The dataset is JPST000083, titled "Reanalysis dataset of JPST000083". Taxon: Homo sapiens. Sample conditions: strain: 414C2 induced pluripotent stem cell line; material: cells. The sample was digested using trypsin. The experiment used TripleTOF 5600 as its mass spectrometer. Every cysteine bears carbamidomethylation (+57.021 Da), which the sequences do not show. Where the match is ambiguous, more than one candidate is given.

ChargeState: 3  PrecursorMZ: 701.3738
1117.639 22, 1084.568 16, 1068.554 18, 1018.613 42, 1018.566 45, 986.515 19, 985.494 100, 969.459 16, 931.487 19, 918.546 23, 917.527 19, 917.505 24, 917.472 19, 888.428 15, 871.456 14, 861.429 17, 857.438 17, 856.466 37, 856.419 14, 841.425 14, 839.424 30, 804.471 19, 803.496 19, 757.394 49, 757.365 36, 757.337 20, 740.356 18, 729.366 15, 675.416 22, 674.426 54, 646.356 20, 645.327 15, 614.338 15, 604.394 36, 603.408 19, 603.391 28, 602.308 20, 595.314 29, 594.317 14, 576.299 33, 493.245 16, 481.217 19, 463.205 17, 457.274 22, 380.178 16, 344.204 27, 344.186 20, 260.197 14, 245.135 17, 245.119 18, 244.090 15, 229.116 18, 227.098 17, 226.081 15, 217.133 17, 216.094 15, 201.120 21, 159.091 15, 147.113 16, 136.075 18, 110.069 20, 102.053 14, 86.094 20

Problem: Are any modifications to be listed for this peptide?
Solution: Nope.

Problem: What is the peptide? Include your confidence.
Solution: NQHTLYVEVTNEAPFVLK
How sure: 0.99
Other candidates: none in contention

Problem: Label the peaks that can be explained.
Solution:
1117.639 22 y10+, 1084.568 16 unknown, 1068.554 18 unknown, 1018.613 42 unknown, 1018.566 45 y9+, 986.515 19 unknown, 985.494 100 unknown, 969.459 16 unknown, 931.487 19 unknown, 918.546 23 unknown, 917.527 19 unknown, 917.505 24 y8+, 917.472 19 unknown, 888.428 15 unknown, 871.456 14 unknown, 861.429 17 unknown, 857.438 17 unknown, 856.466 37 unknown, 856.419 14 b7+, 841.425 14 unknown, 839.424 30 unknown, 804.471 19 unknown, 803.496 19 unknown, 757.394 49 unknown, 757.365 36 b6+, 757.337 20 unknown, 740.356 18 unknown, 729.366 15 a6+, 675.416 22 unknown, 674.426 54 y6+, 646.356 20 unknown, 645.327 15 unknown, 614.338 15 unknown, 604.394 36 unknown, 603.408 19 unknown, 603.391 28 y5+, 602.308 20 unknown, 595.314 29 unknown, 594.317 14 unknown, 576.299 33 b5-H2O+, 493.245 16 b8++, 481.217 19 b4+, 463.205 17 b4-H2O+, 457.274 22 unknown, 380.178 16 unknown, 344.204 27 unknown, 344.186 20 unknown, 260.197 14 y2+, 245.135 17 unknown, 245.119 18 unknown, 244.090 15 unknown, 229.116 18 unknown, 227.098 17 unknown, 226.081 15 b2-NH3+, 217.133 17 unknown, 216.094 15 unknown, 201.120 21 unknown, 159.091 15 unknown, 147.113 16 y1+, 136.075 18 immonium Y, 110.069 20 immonium H, 102.053 14 unknown, 86.094 20 immonium L/I